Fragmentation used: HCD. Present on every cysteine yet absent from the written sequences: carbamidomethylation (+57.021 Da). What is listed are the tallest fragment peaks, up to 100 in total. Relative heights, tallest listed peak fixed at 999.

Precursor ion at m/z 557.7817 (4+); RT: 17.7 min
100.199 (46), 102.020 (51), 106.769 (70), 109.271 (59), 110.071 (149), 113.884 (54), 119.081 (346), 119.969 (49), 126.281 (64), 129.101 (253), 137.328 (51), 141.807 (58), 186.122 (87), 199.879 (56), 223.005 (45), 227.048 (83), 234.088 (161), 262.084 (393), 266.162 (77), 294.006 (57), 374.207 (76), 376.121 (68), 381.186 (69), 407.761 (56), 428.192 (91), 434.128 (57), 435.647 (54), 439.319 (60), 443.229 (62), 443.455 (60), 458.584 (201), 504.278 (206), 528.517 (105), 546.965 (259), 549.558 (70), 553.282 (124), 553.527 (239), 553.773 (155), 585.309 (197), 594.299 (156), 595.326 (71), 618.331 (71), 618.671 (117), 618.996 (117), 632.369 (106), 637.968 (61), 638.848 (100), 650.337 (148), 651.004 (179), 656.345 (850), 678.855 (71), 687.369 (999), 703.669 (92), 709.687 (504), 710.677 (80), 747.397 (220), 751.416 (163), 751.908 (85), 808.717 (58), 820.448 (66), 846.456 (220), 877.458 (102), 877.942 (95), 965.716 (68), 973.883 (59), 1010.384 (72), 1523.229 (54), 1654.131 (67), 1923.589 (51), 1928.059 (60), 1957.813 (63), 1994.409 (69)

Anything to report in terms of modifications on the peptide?
None to report.

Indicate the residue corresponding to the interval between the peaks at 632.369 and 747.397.
It works out to 115.028, which fits aspartate (D) (residue mass 115.027).

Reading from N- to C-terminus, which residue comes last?
R, that is, arginine.

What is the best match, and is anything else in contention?
TCNVDHKPSNTKVDKTVER
How sure: 0.99

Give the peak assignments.
| m/z | ion |
|---|---|
| 110.071 | H immonium |
| 234.088 | a(2) |
| 262.084 | b(2) |
| 266.162 | internal HK |
| 381.186 | internal DHK |
| 428.192 | b(7)(2+) |
| 458.584 | y(12)(3+) |
| 504.278 | y(4) |
| 546.965 | y(14)(3+) |
| 553.282 | prec-H2O(4+) |
| 553.527 | prec-NH3(4+) |
| 553.773 | prec-NH3(4+) isotope |
| 585.309 | y(15)(3+) |
| 595.326 | y(10)(2+) |
| 618.331 | y(16)(3+) |
| 618.671 | y(16)(3+) isotope |
| 632.369 | y(5) |
| 638.848 | y(11)(2+) |
| 656.345 | y(17)(3+) |
| 678.855 | y(12)-NH3(2+) |
| 687.369 | y(12)(2+) |
| 709.687 | y(18)(3+) |
| 747.397 | y(6) |
| 751.416 | y(13)(2+) |
| 846.456 | y(7) |
| 877.458 | y(15)(2+) |

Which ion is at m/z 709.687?
Identity of m/z 709.687: y(18)(3+) - the last 18 residues (CNVDHKPSNTKVDKTVER), charge 3+.

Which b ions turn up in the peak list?
b2 and b7.

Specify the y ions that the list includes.
y4, y5, y6, y7, y10, y11, y12, y13, y14, y15, y16, y17 and y18.